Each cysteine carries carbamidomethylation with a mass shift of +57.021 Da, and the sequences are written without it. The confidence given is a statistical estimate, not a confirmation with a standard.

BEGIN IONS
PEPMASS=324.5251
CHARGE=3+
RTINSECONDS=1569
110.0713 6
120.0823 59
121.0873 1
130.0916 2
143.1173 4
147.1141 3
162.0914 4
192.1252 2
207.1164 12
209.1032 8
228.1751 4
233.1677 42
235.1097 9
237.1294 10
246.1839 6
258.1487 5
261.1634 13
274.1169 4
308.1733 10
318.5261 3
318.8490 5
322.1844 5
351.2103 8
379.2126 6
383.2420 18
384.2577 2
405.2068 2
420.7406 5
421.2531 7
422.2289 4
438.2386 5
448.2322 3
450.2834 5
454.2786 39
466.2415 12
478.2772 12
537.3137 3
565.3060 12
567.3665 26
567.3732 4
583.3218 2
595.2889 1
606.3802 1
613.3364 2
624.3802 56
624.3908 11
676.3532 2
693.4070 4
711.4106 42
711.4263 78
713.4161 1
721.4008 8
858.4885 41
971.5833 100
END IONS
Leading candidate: LFSGLAHVK
Confidence: 99%
Alternatives: none close
Modified residues: none; Elemental formula: C46H74N12O11; Precursor mass error: -6.7 ppm; Intensity explained: 73%; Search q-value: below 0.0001; Measured neutral mass: 970.553 Da
Assignments:
* 110.0713 = immonium H
* 120.0823 = immonium F
* 121.0873 = immonium F M+1
* 147.1141 = y1
* 192.1252 = y3^2+
* 207.1164 = int. FS-CO
* 209.1032 = int. AH
* 228.1751 = y2-H2O
* 233.1677 = a2
* 235.1097 = int. FS
* 246.1839 = y2
* 258.1487 = int. SGL
* 261.1634 = b2
* 308.1733 = int. AHV
* 318.5261 = prec-H2O^3+
* 318.8490 = prec-NH3^3+
* 322.1844 = int. LAH
* 379.2126 = int. GLAH
* 383.2420 = y3
* 405.2068 = b4
* 420.7406 = y8-H2O^2+
* 421.2531 = int. LAHV
* 454.2786 = y4
* 567.3665 = y5
* 624.3802 = y6
* 693.4070 = y7-H2O
* 711.4106 = y7
* 858.4885 = y8
* 971.5833 = prec

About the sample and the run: The peptides result from digestion with trypsin.